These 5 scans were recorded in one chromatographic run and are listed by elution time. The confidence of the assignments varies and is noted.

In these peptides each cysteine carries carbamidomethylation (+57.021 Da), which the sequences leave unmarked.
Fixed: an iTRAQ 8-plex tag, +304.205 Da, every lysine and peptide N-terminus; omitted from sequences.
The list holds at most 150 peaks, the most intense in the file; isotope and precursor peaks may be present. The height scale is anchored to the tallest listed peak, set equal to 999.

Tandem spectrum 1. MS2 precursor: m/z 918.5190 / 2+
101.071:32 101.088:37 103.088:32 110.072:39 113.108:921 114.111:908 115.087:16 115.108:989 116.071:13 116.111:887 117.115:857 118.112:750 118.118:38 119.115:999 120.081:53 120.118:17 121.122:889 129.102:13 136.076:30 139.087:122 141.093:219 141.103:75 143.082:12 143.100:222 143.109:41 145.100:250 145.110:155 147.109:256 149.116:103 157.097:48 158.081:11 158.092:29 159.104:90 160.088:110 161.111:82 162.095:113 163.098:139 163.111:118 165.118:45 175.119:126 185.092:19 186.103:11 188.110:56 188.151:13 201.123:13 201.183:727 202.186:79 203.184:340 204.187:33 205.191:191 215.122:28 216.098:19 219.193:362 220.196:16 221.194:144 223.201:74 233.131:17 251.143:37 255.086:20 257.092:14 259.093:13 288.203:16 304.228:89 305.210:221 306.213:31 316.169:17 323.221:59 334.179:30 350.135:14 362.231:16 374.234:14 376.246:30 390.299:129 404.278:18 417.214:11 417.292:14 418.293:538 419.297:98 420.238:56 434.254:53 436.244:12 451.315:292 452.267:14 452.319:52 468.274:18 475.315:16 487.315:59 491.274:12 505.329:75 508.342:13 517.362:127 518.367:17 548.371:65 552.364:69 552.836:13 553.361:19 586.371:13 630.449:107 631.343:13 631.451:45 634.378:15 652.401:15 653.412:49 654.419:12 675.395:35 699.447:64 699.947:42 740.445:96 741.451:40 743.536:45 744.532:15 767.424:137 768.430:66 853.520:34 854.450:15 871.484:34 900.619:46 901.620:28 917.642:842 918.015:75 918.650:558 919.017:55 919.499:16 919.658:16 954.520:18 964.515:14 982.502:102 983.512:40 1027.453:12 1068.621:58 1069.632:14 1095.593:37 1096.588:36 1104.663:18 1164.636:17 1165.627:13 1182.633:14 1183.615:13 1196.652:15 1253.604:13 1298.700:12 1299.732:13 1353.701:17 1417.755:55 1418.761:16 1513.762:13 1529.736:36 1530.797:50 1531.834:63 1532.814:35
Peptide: ISFDSQISTTK picked at isotope +1 - 0.99
Mods: only the fixed ones
Elemental formula: C67[13C]14H135N19[15N]2O26
Monoisotopic mass: 1834.0298 Da
Explained intensity: 56%
Residues whose order the peaks leave open: none
Labelled peaks: Imm-Q = 101.071, reporter = 113.108, reporter = 114.111, reporter = 115.108, reporter = 116.111, reporter = 117.115, reporter = 118.112, reporter = 118.118, reporter = 119.115, reporter = 120.118, reporter = 121.122, intact tag = 305.210, intact tag 13C = 306.213, SFD internal = 350.135, a1 = 390.299, b1 = 418.293, b1 13C = 419.297, y1 = 451.315, y1 13C = 452.319, b2-H2O = 487.315, b2 = 505.329, y2 = 552.364, b3-H2O = 634.378, b3 = 652.401, y3 = 653.412, y3 13C = 654.419, y4 = 740.445, y4 13C = 741.451, b4 = 767.424, b4 13C = 768.430, y5 = 853.520, b5 = 854.450, prec++ = 918.015, a6 = 954.520, b6-H2O = 964.515, b6 = 982.502, b6 13C = 983.512, y7 = 1068.621, y7 13C = 1069.632, b7 = 1095.593, b7 13C = 1096.588, b8-H2O = 1164.636, b8 = 1182.633, y10 = 1417.755, y10 13C = 1418.761

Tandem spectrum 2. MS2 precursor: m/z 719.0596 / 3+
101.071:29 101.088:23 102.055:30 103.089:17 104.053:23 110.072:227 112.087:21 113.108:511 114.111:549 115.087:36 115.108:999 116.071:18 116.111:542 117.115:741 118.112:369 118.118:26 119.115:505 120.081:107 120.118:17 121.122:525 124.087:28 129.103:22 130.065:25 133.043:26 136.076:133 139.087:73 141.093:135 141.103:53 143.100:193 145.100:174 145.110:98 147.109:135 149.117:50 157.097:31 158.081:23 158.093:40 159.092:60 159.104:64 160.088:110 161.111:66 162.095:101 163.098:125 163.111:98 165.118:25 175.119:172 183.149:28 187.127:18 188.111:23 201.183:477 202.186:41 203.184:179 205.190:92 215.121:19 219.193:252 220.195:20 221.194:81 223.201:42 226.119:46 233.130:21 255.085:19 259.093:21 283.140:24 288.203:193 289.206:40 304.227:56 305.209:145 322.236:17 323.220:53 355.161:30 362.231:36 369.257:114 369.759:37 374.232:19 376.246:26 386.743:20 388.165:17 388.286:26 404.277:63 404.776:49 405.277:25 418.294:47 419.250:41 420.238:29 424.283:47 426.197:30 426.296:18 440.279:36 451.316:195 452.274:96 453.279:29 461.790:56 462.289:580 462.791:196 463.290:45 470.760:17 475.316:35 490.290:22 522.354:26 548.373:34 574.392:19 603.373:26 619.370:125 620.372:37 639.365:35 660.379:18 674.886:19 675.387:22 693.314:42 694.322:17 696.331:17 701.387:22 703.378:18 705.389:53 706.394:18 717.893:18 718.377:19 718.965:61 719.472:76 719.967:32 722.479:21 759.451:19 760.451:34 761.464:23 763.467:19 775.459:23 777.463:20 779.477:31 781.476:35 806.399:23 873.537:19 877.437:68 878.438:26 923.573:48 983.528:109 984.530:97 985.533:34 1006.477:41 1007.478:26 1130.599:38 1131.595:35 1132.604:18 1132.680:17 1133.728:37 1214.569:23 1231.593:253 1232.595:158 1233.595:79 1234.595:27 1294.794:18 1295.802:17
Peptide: KADPQEAINCLMR picked at isotope +1 - 0.99
Mods: only the fixed ones
Elemental formula: C77[13C]14H156N26[15N]2O27S2
Monoisotopic mass: 2153.1547 Da
Explained intensity: 54%
Residues whose order the peaks leave open: A2-D3, P4-Q5, N9-M12
Labelled peaks: Imm-Q = 101.071, Imm-E = 102.055, Imm-M = 104.053, Imm-R-NH3 = 112.087, reporter = 113.108, reporter = 114.111, reporter = 115.108, reporter = 116.111, reporter = 117.115, reporter = 118.112, reporter = 118.118, reporter = 119.115, reporter = 120.118, reporter = 121.122, Imm-C(cam) = 133.043, y1-NH3 = 158.093, y1 = 175.119, intact tag = 305.209, PQE internal = 355.161, b1++ = 369.257, b1++ 13C = 369.759, INC internal = 388.165, PQEA internal = 426.197, b3++ = 462.289, b3++ 13C = 462.791, b3++ 13C2 = 463.290, b6++ = 639.365, b7++ = 674.886, b7++ 13C = 675.387, y5 = 693.314, y5 13C = 694.322, y6 = 806.399, y7 = 877.437, y7 13C = 878.438, b3 = 923.573, y8 = 1006.477, y8 13C = 1007.478, y10-NH3 = 1214.569, y10 = 1231.593, y10 13C = 1232.595, y10 13C2 = 1233.595, y10 13C3 = 1234.595

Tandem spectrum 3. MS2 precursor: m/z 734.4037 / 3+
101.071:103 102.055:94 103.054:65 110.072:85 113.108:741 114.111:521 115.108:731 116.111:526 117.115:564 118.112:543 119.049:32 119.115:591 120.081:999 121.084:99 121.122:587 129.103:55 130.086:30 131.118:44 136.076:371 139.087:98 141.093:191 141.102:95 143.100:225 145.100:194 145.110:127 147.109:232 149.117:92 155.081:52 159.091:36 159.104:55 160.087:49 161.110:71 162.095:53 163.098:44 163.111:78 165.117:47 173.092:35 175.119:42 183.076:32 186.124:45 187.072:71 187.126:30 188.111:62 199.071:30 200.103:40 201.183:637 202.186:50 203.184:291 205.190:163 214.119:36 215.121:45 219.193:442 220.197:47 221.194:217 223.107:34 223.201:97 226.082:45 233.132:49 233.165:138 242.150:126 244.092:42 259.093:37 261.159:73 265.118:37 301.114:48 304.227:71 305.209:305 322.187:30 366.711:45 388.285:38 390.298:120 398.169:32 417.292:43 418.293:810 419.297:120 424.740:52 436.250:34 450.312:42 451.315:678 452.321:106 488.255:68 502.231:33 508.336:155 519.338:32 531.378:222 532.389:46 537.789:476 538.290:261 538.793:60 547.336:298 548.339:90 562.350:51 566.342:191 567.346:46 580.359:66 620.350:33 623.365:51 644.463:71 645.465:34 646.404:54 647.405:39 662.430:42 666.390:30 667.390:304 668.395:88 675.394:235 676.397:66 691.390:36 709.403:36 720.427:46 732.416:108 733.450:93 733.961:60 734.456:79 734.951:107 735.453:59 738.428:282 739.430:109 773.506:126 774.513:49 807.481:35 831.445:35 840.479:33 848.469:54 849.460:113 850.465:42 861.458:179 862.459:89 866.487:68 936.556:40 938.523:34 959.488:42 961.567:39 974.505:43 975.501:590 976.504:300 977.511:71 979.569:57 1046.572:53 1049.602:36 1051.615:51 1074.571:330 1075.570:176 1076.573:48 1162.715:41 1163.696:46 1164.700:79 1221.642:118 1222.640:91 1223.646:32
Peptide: LEQGENVFLQATDK picked at isotope +1 - 0.99
Mods: only the fixed ones
Elemental formula: C83[13C]14H158N24[15N]2O31
Monoisotopic mass: 2199.1997 Da
Explained intensity: 54%
Residues whose order the peaks leave open: none
Labelled peaks: Imm-Q = 101.071, Imm-E = 102.055, reporter = 113.108, reporter = 114.111, reporter = 115.108, reporter = 116.111, reporter = 117.115, reporter = 118.112, reporter = 119.115, reporter = 121.122, GEN internal = 301.114, intact tag = 305.209, a1 = 390.298, b1 = 418.293, b1 13C = 419.297, y5-H2O++ = 424.740, y1 = 451.315, y1 13C = 452.321, a2 = 519.338, b2 = 547.336, b2 13C = 548.339, y2 = 566.342, y2 13C = 567.346, y3 = 667.390, y3 13C = 668.395, b3 = 675.394, b3 13C = 676.397, b4 = 732.416, y4 = 738.428, y4 13C = 739.430, y5-H2O = 848.469, y5-NH3 = 849.460, y5-NH3 13C = 850.465, b5 = 861.458, b5 13C = 862.459, y5 = 866.487, y6-H2O = 961.567, b6 = 975.501, b6 13C = 976.504, b6 13C2 = 977.511, y6 = 979.569, a7 = 1046.572, b7 = 1074.571, b7 13C = 1075.570, b7 13C2 = 1076.573, b8 = 1221.642, b8 13C = 1222.640, b8 13C2 = 1223.646

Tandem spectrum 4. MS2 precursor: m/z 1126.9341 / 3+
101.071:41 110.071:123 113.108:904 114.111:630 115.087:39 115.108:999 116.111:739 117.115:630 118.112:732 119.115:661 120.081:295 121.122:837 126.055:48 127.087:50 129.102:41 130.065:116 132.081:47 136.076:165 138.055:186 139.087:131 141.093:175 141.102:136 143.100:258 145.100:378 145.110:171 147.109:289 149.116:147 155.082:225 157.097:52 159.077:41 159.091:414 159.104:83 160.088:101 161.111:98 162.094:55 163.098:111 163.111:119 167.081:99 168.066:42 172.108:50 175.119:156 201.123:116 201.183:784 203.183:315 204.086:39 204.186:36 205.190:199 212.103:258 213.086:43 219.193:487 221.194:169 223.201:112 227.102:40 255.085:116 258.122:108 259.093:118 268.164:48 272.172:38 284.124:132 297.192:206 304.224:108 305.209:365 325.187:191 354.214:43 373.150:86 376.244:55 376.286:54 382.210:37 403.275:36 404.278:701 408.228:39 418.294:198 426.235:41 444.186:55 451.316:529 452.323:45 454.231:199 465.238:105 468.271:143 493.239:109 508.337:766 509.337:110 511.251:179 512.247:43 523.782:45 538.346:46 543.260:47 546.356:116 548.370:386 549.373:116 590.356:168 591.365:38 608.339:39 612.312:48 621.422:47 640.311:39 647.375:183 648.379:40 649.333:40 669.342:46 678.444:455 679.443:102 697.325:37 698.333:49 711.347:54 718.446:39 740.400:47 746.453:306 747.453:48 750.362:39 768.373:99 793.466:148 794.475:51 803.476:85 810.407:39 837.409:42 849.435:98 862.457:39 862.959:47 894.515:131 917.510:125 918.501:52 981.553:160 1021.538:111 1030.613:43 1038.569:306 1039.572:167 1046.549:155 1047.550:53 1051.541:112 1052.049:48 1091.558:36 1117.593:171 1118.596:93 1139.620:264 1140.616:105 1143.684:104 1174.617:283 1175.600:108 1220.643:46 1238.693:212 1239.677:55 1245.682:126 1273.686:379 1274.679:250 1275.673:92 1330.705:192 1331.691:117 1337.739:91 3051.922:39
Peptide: VWGVGNEAGVGPGLGEWAVVTGSTDGIGK picked at isotope +1 - 0.99
Mods: only the fixed ones
Elemental formula: C137[13C]14H237N39[15N]2O46
Monoisotopic mass: 3376.7877 Da
Explained intensity: 58%
Residues whose order the peaks leave open: P12-G15, E16-A18
Labelled peaks: reporter = 113.108, reporter = 114.111, reporter = 115.108, reporter = 116.111, reporter = 117.115, reporter = 118.112, reporter = 119.115, reporter = 121.122, Imm-W = 159.091, GPG internal = 212.103, PGL internal = 268.164, GPGL internal = 325.187, GEW internal = 373.150, a1 = 376.286, b1 = 404.278, GEWA internal = 444.186, y1 = 451.316, y1 13C = 452.323, PGLGE internal = 454.231, y2 = 508.337, y2 13C = 509.337, b2 = 590.356, b2 13C = 591.365, y3 = 621.422, PGLGEW internal = 640.311, b3 = 647.375, b3 13C = 648.379, y4 = 678.444, y4 13C = 679.443, b4 = 746.453, b4 13C = 747.453, y5 = 793.466, y5 13C = 794.475, b5 = 803.476, y14++ = 862.457, y14++ 13C = 862.959, y6 = 894.515, b6 = 917.510, y7 = 981.553, y8-NH3 = 1021.538, y8 = 1038.569, y8 13C = 1039.572, b7 = 1046.549, b7 13C = 1047.550, b8 = 1117.593, b8 13C = 1118.596, y9 = 1139.620, y9 13C = 1140.616, b9 = 1174.617, y10 = 1238.693, a10 = 1245.682, b10 = 1273.686, b10 13C = 1274.679, b10 13C2 = 1275.673, b11 = 1330.705, y11 = 1337.739

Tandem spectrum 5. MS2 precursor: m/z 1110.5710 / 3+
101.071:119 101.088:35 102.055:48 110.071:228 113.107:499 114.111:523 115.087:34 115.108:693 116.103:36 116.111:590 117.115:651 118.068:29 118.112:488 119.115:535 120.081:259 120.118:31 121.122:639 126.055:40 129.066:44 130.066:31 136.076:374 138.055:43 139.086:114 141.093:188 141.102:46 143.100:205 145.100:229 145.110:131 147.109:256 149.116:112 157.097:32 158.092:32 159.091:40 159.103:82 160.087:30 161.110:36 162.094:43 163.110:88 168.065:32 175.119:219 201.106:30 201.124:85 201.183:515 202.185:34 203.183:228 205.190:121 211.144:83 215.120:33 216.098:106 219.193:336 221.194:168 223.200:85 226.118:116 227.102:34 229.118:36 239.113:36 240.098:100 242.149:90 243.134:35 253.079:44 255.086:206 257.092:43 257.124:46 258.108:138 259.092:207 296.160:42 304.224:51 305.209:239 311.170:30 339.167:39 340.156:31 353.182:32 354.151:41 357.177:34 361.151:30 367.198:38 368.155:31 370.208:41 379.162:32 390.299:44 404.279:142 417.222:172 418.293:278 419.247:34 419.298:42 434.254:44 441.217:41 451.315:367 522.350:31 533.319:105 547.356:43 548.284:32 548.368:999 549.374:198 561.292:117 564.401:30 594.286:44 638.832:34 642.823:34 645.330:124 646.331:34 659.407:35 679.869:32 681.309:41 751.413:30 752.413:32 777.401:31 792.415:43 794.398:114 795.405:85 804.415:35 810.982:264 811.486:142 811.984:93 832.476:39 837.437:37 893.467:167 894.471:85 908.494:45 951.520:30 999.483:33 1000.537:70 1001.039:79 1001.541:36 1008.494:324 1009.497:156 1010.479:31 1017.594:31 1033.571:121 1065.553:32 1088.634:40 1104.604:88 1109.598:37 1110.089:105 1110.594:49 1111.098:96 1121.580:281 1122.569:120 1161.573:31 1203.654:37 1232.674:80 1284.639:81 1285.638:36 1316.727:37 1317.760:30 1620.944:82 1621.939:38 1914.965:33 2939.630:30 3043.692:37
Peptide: CESLVDIYSQLQQEVGAAGGELEPK picked at isotope +1 - 0.80 or CESLVDIYSQLQQ[Deamidated]EVGAAGGELEPK - 0.05 or CESLVDIYSQLQ[Deamidated]QEVGAAGGELEPK - 0.05 or CESLVDIYSQ[Deamidated]LQQEVGAAGGELEPK - 0.05
The 1 Da shift has two readings: isotope or deamidation.
Labelled peaks (top candidate): Imm-Q = 101.071, Imm-E = 102.055, reporter = 113.107, reporter = 114.111, reporter = 115.108, reporter = 116.103, reporter = 116.111, reporter = 117.115, reporter = 118.112, reporter = 119.115, reporter = 120.118, reporter = 121.122, Imm-Y = 136.076, GAAG internal = 257.124, intact tag = 305.209, QEV-H2O internal = 339.167, QEV internal = 357.177, YSQ-H2O internal = 361.151, QLQ internal = 370.208, YSQ internal = 379.162, y1 = 451.315, y2 = 548.368, y2 13C = 549.374, b2 = 594.286, y3-H2O = 659.407, b3 = 681.309, b4 = 794.398, b4 13C = 795.405, b5 = 893.467, b5 13C = 894.471, b6 = 1008.494, b6 13C = 1009.497, y7 = 1033.571, y8 = 1104.604, b7 = 1121.580, y10 = 1232.674, b8 = 1284.639, b8 13C = 1285.638

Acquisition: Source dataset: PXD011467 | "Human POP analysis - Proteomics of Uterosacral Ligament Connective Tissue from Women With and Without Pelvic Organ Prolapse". Sample species: Homo sapiens. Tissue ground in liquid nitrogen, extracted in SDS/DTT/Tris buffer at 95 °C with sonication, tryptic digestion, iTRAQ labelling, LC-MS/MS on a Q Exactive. Conditions of this sample: material: uterosacral ligament connective tissue. Digestion enzyme: trypsin. MS instrument: Q Exactive.